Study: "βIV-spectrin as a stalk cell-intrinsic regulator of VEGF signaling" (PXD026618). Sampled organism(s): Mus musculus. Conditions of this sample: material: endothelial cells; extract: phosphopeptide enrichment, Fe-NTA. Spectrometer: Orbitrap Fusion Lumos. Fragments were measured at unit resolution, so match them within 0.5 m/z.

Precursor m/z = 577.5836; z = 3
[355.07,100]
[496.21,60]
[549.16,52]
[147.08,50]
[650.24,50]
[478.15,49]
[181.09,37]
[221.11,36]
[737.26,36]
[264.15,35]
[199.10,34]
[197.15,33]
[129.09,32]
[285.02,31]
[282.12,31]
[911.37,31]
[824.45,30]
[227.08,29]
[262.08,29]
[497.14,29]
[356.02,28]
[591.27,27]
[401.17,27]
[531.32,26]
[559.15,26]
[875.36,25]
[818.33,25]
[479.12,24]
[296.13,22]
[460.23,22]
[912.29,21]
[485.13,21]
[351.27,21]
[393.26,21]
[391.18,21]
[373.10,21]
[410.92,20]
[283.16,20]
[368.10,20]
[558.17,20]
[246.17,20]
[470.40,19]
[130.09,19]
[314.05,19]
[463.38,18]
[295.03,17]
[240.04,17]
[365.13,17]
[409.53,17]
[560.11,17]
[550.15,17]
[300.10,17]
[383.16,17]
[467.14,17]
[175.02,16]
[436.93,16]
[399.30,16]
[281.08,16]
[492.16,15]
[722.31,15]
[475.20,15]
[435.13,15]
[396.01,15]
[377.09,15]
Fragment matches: y1-H2O+ 129.09; y1+ 147.08; b2-H3PO4+ 197.15; y2+ 262.08; b2+ 295.03; y3-H2O+ 373.10; y3+ 391.18; y4-NH3+ or b4-H2O+ 475.20; y4+ 492.16; b5-H3PO4+ 496.21; y5+ 549.16; y5+ iso1 550.15; y6+ 650.24; b7-H3PO4+ 722.31; y7+ 737.26; y8+ 824.45; y9+ 911.37; y9+ iso1 912.29
Assignment: LT(ph)PTTPESSSTGTEDK, 0.65; alternatively LTPTT(ph)PESSSTGTEDK, 0.25; alternatively LTPT(ph)TPESSSTGTEDK, 0.05
Too few site-determining ions to place the modification firmly.
Organism: Mus musculus
Neutral mass: 1729.729 Da